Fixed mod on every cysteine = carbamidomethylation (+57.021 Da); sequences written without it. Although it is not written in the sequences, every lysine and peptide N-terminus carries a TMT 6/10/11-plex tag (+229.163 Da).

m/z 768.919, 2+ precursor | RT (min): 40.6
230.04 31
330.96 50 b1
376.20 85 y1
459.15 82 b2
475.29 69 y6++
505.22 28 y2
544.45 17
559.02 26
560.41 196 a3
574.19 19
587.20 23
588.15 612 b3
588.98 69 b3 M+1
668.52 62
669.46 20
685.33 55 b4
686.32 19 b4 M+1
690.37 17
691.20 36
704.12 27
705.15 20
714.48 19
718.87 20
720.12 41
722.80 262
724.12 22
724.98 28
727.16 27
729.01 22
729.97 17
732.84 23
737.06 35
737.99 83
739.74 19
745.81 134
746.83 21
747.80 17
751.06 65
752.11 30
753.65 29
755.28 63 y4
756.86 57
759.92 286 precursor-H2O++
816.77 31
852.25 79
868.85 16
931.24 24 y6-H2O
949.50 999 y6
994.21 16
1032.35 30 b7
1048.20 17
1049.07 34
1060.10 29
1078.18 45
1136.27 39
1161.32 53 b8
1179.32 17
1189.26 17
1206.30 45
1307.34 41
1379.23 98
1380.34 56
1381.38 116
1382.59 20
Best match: TQEPPSYEK (0.99)
Calculated mass: 1535.8237 Da
Bonds covered: 7 of 8
Protein match: Interferon alpha-inducible protein 27-like protein 2B (Ifi27l2b, Q8VC49)
Residues: 275-283
Taxon: Mus musculus
Observed mass: 1535.823 Da

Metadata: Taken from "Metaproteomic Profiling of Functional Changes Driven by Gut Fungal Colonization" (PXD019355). Taxonomy: Mus musculus. Recorded for this sample: material: jejunal tissue. Protease for the digest: trypsin. Spectra were acquired by CID fragmentation; the instrument was Orbitrap Fusion Lumos. Fragments were measured at unit resolution, so match them within 0.5 m/z.